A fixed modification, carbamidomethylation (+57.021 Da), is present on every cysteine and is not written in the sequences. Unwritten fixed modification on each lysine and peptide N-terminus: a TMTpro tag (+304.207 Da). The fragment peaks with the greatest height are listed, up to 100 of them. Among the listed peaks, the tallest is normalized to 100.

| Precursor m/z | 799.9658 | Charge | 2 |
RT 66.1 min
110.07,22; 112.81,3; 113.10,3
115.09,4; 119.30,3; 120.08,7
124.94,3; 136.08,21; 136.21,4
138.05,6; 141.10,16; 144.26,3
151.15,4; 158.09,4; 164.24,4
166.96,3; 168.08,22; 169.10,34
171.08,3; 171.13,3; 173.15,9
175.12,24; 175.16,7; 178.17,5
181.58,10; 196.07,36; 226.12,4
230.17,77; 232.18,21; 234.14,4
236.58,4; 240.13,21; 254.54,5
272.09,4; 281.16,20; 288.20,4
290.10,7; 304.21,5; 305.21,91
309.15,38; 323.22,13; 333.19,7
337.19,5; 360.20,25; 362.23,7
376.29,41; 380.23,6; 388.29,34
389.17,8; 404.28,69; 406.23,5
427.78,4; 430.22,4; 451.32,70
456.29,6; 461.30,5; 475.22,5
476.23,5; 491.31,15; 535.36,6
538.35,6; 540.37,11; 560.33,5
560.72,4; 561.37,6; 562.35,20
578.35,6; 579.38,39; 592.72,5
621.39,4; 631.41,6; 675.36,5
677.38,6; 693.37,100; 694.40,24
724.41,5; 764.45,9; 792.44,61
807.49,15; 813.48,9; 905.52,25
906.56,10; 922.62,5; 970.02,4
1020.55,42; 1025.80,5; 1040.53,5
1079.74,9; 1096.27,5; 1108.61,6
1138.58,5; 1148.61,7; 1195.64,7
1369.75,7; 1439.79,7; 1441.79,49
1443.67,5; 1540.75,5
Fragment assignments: 272.09 -> int. SSD-H2O, 290.10 -> int. SSD, 305.21 -> intact tag, 376.29 -> a1, 389.17 -> int. SSDV, 404.28 -> b1, 451.32 -> y1, 491.31 -> b2, 560.33 -> b3-H2O, 561.37 -> y2-H2O, 562.35 -> y2-NH3, 578.35 -> b3, 579.38 -> y2, 675.36 -> b4-H2O, 677.38 -> y3-NH3, 693.37 -> b4, 694.40 -> y3, 764.45 -> a5, 792.44 -> b5, 807.49 -> y4, 905.52 -> b6, 906.56 -> y5, 1020.55 -> b7, 1108.61 -> y7, 1148.61 -> b8, 1195.64 -> y8
Sequence: VSSDVIDQK (secure)
Modifications: only the fixed ones
Elemental formula: C57[13C]14H121N13[15N]4O23
Calculated mass: 1597.9172 Da
Error: -0.1 ppm
Cleavages seen: 8 of 8
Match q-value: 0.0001
Protein's organism: Mus musculus

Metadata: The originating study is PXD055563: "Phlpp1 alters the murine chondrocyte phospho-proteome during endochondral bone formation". Sample species: Mus musculus. Enzyme: trypsin. Acquisition was done on Orbitrap Fusion Lumos.